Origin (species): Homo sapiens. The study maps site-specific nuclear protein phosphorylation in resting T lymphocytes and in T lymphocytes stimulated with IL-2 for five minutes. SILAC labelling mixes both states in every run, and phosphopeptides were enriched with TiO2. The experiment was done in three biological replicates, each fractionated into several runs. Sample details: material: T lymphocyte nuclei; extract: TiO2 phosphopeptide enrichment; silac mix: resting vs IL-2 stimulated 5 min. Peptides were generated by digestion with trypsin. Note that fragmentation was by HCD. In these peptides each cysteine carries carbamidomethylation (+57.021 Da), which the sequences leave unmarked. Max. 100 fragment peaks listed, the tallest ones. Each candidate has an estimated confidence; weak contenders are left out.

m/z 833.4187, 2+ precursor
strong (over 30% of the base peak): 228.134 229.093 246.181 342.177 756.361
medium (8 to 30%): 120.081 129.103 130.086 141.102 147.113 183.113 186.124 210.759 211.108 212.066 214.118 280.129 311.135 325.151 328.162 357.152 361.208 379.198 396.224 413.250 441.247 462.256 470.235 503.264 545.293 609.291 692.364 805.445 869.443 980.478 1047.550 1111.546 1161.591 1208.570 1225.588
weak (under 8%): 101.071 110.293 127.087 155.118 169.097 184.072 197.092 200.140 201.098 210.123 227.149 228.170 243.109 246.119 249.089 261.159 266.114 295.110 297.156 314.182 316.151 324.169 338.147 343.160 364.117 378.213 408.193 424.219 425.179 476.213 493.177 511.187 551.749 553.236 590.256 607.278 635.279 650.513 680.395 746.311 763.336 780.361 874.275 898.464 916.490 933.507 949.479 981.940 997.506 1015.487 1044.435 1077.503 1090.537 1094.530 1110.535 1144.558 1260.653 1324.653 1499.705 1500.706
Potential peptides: {"LNNVNNQLFM[Oxidation]TDVK": "99%"}
Mods: oxidation on M10 | Molecular formula: C71H116N20O24S | Matched intensity: 79% | Bond coverage: 12 of 13 | Protein: Zinc finger protein 292 (ZNF292, O60281) | Residues: 1690-1703 | Taxon: Homo sapiens | Precursor neutral mass: 1664.823 Da
What each peak is:
101.071  immonium Q
120.081  immonium F
129.103  y1-H2O
130.086  y1-NH3
147.113  y1
186.124  int(NV-CO)
200.140  a2
201.098  int(NN-CO)
210.123  b2-H2O
211.108  b2-NH3
214.118  int(NV)
228.134  b2
228.170  y2-H2O
229.093  int(NN)
243.109  int(NQ)
246.181  y2
249.089  int(M[Oxidation]T)
261.159  int(LF)
295.110  int(FM[Oxidation])
314.182  a3
316.151  int(TDV)
324.169  b3-H2O
325.151  b3-NH3
328.162  int(NNV)
342.177  b3
357.152  int(NNQ)
361.208  y3
364.117  int(M[Oxidation]TD)
408.193  int(LFM[Oxidation])
413.250  a4
424.219  b4-NH3
441.247  b4
462.256  y4
470.235  int(NNQL)
503.264  int(NQLF)
511.187  int(FM[Oxidation]TD)
545.293  y5-CH4SO
609.291  y5
692.364  y6-CH4SO
756.361  y6
780.361  b7-NH3
805.445  y7-CH4SO
869.443  y7
933.507  y8-CH4SO
980.478  y8-NH3
997.506  y8
1047.550  y9-CH4SO
1111.546  y9
1161.591  y10-CH4SO
1208.570  y10-NH3
1225.588  y10
1260.653  y11-CH4SO
1324.653  y11